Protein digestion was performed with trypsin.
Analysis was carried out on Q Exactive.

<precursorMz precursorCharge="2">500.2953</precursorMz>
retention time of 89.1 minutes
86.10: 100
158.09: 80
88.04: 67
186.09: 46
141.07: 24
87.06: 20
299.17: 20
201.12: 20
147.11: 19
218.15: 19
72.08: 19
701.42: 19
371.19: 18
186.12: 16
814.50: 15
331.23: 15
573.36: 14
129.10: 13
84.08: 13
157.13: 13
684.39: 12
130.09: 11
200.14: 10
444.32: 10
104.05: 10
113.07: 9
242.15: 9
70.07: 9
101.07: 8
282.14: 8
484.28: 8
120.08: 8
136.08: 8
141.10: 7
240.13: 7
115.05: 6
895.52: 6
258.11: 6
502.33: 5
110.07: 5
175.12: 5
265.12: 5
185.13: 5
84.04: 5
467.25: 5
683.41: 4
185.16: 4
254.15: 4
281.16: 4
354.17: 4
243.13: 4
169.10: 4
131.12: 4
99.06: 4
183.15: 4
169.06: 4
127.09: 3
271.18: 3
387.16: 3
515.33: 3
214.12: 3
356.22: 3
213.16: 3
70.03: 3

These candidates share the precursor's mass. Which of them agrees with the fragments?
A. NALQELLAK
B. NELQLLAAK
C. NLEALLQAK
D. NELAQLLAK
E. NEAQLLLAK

A fits best.

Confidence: 0.99
Interpreted peaks: y1 +K at 147.11, y2 +A at 218.15, y3 +L at 331.23, y4 +L at 444.32, y5 +E at 573.36, y6 +Q at 701.42, y7 +L at 814.50, b2 +NA at 186.09, b3 +L at 299.17, y1-H2O at 129.10, y1-NH3 at 130.09, y2-H2O at 200.14, y2-NH3 at 201.12, y6-H2O at 683.41, y6-NH3 at 684.39, b2-NH3 at 169.06, b3-H2O at 281.16, b3-NH3 at 282.14, a1 at 87.06, a2 at 158.09, a3 at 271.18, internal AL-CO at 157.13, internal AL at 185.13, internal LQ at 242.15, internal EL at 243.13, internal QE at 258.11, internal ELL at 356.22, internal LQE at 371.19, internal LQEL at 484.28, imm E-H2O at 84.04, imm K-NH3 at 84.08, imm L/I at 86.10, imm Q at 101.07